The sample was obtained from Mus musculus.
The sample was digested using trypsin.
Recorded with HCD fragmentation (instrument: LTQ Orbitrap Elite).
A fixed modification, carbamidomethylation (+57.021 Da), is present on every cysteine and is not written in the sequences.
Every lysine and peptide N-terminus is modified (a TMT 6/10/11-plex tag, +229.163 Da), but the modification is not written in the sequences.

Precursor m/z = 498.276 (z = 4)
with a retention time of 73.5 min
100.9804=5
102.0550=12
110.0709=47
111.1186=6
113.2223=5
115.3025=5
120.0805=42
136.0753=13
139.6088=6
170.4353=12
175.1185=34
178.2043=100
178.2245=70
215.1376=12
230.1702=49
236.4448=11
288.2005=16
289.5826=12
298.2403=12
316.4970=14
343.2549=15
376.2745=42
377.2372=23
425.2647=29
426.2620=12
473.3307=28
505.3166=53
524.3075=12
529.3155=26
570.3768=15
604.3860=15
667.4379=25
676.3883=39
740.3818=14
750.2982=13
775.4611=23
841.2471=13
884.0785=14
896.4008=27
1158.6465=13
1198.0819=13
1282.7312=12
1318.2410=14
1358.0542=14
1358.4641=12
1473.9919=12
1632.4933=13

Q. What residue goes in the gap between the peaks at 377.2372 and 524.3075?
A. It works out to 147.0703, which fits phenylalanine (F) (residue mass 147.0684).

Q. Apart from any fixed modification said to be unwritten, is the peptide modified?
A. No reportable modification.

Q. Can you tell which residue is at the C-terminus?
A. K = lysine.

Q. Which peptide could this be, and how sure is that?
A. FFSELEFGHPPPK
Certainty: 0.99

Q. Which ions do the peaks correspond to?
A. 376.2745 y1 +K | 473.3307 y2 +P | 570.3768 y3 +P | 667.4379 y4 +P | 377.2372 b1 +F | 524.3075 b2 +F | 740.3818 b4 +SE | 102.0550 imm E | 110.0709 imm H | 120.0805 imm F | 230.1702 tag ion

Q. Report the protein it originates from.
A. Isoform 2 of Sorbin and SH3 domain-containing protein 2 (Sorbs2, Q3UTJ2-2), residues 395 to 407; it is shared, with other genes numbering 1.

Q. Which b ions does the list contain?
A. b1, b2 and b4.

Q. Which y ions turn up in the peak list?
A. y1, y2, y3 and y4.